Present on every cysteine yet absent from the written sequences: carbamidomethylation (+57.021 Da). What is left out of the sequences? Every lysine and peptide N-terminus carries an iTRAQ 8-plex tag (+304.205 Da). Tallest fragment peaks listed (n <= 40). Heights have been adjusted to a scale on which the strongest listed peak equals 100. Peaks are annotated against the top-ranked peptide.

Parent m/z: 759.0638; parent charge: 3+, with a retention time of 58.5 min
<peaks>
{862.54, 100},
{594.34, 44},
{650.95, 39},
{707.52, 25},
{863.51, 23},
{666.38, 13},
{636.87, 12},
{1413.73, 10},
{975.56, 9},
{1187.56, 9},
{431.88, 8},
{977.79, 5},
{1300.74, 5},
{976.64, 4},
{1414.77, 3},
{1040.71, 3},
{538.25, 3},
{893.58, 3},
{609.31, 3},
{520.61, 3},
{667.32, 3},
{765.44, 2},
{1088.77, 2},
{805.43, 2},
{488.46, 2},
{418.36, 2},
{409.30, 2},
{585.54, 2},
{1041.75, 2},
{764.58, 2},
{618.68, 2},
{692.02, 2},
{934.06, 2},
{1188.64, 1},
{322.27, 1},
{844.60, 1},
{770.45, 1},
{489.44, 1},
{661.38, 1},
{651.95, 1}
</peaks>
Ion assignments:
322.27: y2
409.30: y3
418.36: b1
431.88: y8(2+)
488.46: y9(2+)
538.25: y4
594.34: b7(2+)
609.31: y5
650.95: b8(2+)
666.38: y6
667.32: y6 isotope
707.52: b9(2+)
765.44: y7
805.43: b11(2+)
862.54: y8
863.51: y8 isotope
893.58: b5
975.56: y9
976.64: y9 isotope
977.79: b15(2+)
1040.71: b6
1041.75: b6 isotope
1088.77: y10
1187.56: b7
1188.64: b7 isotope
1300.74: b8
1413.73: b9
1414.77: b9 isotope
Potential peptides:
1) LAM[Oxidation]QEFM[Oxidation]ILPVGAESFR 99%
Chemical formula: C95[13C]7H163N24[15N]O29S2
Theoretical neutral mass: 2274.1695 Da
Error: +0.0 ppm
Matched intensity: 92%
Protein: Gamma-enolase (Eno2, P07323)

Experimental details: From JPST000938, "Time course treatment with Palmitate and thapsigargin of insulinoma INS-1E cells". Organism of origin: Rattus rattus. The digesting enzyme was trypsin. Which instrument and fragmentation? LTQ Orbitrap Velos and CID. Fragment m/z values are accurate only to about 0.5.